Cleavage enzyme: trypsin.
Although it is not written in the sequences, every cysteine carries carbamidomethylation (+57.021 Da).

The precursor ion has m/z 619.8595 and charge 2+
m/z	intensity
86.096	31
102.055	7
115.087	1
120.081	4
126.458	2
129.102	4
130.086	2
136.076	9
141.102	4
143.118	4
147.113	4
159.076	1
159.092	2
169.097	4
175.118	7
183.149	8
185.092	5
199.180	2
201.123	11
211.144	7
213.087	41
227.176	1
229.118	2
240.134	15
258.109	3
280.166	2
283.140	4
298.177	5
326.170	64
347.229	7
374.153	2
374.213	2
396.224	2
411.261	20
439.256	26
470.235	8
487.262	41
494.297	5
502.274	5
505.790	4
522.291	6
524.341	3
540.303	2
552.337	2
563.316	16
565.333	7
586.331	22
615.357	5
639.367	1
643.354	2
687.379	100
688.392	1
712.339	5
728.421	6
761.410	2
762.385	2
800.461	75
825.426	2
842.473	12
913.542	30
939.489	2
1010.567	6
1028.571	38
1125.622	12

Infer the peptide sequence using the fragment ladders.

Charge 2+ and m/z 619.8595 put the neutral mass of the precursor at 1237.704 Da.

Here is the y series, read from the C-terminus and starting from water plus a proton (19.018):
y1 175.118: +156.100 = R
y? 487.262: +312.144 = a stretch of undetermined residues
y? 586.331: +99.069 = V
y? 687.379: +101.048 = T
y? 800.461: +113.082 = L/I
y? 913.542: +113.081 = L/I
y? 1028.571: +115.029 = D
y? 1125.622: +97.051 = P
Final y -> MH+: 113.09 = L/I

b series, N-terminal residue first, counted from a proton (1.007):
b2 211.144: +210.137 = a gap that could be L/I + P
b3 326.170: +115.026 = D
b4 439.256: +113.086 = L/I
b5 552.337: +113.081 = L/I

Reading, N- to C-terminus: LPDLLTV[gap 312.144]R (unresolved stretches are given as masses). Each L may be isoleucine.

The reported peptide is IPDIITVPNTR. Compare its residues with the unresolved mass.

PNT weighs 312.143, for the gap of 312.144.
Peptide mass: 1237.703 Da (calculated).

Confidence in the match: 0.99
Matched peaks: 86.096 imm. L/I; 175.118 y1; 183.149 a2; 185.092 internal-PD-CO; 199.180 internal-II-CO; 201.123 internal-TV; 211.144 b2; 213.087 internal-PD; 227.176 internal-II; 229.118 internal-DI; 298.177 a3; 326.170 b3; 411.261 a4; 439.256 b4; 470.235 y4-NH3; 487.262 y4; 505.790 y9-H2O^2; 524.341 a5; 540.303 internal-PDIIT; 552.337 b5; 563.316 y10^2; 586.331 y5; 639.367 internal-PDIITV; 687.379 y6; 800.461 y7; 913.542 y8; 1010.567 y9-H2O; 1028.571 y9; 1125.622 y10